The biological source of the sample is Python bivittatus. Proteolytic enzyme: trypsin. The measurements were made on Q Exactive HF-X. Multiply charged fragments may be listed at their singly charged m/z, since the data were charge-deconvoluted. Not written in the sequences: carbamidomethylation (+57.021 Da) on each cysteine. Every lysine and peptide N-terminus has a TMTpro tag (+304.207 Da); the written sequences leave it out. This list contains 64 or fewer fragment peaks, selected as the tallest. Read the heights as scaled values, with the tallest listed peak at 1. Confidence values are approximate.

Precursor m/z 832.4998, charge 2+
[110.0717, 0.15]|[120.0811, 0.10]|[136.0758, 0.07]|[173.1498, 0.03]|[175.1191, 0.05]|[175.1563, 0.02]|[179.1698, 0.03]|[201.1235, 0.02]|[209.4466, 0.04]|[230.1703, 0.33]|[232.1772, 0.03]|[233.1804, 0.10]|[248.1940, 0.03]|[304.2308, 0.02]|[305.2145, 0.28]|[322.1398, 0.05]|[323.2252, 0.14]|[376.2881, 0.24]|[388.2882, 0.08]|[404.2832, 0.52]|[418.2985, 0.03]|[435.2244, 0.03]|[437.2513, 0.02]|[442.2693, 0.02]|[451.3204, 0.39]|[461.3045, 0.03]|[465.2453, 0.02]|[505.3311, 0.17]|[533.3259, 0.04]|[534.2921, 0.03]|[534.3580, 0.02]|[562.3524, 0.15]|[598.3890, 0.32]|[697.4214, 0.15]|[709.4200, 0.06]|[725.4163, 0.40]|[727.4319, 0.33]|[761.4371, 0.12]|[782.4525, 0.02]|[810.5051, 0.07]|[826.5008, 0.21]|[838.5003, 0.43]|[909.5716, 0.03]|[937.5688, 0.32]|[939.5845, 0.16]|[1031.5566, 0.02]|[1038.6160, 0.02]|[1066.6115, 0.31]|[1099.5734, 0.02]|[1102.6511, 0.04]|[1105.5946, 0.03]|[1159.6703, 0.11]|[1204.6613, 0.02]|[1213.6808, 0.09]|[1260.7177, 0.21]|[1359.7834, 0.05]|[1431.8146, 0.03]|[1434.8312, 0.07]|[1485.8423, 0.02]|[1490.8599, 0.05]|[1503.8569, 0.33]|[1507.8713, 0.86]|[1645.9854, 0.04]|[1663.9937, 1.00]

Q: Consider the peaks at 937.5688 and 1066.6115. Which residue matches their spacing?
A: Observed 129.0427, residue mass 129.0426, matched to glutamate (E).

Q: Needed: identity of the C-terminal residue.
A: Lysine [K].

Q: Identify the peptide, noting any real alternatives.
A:
* VTGYLVEFK | almost certain

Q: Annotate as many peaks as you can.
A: 120.08 = immonium F | 136.08 = immonium Y | 305.21 = whole tag | 322.14 = TGY internal | 376.29 = a1 | 404.28 = b1 | 435.22 = TGYL internal | 451.32 = y1 | 505.33 = b2 | 534.36 = a3 | 562.35 = b3 | 598.39 = y2 | 697.42 = a4 | 709.42 = y3-H2O | 725.42 = b4 | 727.43 = y3 | 810.51 = a5 | 826.50 = y4 | 838.50 = b5 | 909.57 = a6 | 937.57 = b6 | 939.58 = y5 | 1038.62 = a7 | 1066.61 = b7 | 1102.65 = y6 | 1159.67 = y7 | 1213.68 = b8 | 1260.72 = y8 | 1663.99 = p